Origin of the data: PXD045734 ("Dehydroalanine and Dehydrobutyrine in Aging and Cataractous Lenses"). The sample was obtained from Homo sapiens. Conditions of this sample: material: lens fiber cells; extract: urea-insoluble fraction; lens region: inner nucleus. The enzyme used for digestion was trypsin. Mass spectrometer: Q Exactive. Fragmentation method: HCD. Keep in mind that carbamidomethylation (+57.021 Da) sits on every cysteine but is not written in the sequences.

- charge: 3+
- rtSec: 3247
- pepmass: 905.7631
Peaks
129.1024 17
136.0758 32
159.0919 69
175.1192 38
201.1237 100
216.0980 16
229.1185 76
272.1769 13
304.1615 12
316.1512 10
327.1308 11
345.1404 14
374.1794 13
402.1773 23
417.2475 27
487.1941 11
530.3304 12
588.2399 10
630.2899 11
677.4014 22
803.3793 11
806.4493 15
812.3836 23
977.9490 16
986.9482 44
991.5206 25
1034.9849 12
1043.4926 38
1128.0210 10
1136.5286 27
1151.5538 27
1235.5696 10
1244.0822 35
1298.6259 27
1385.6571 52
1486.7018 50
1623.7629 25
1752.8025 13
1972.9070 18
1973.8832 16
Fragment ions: y1 (175.1192), y2 (304.1615), y3 (417.2475), y4 (530.3304), y5 (677.4014), y6 (806.4493), y8 (991.5206), y9 (1151.5538), y10 (1298.6259), y11 (1385.6571), y12 (1486.7018), y13 (1623.7629), y13^2+ (812.3836), y14 (1752.8025), y16 (1972.9070), y16^2+ (986.9482), y17^2+ (1043.4926), y18^2+ (1136.5286), y21^2+ (1244.0822), b2 (229.1185), b3 (316.1512), b6 (630.2899), y13-H2O^2+ (803.3793), y16-H2O^2+ (977.9490), y17-NH3^2+ (1034.9849), y18-NH3^2+ (1128.0210), y21-NH3^2+ (1235.5696), a2 (201.1237), int. SGA (216.0980), int. ESGA (345.1404), int. SGAW (402.1773), int. GYEH (487.1941), immonium Y (136.0758), immonium W (159.0919)
Possible sequences: {"VESGAWIGYEHTSFCGQQ(+0.98)FILER": "probable"}
Modified residues: deamidation on Q18
Chemical formula: C122H175N31O38S
Calculated mass: 2714.2435 Da
Precursor error: +8.8 ppm
Intensity explained: 92%
Backbone bonds with an ion: 18 of 22
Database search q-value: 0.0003
From protein: Beta-crystallin A3 (CRYBA1, P05813)
Protein positions: 68-90
Protein's organism: Homo sapiens
Observed mass: 2714.267 Da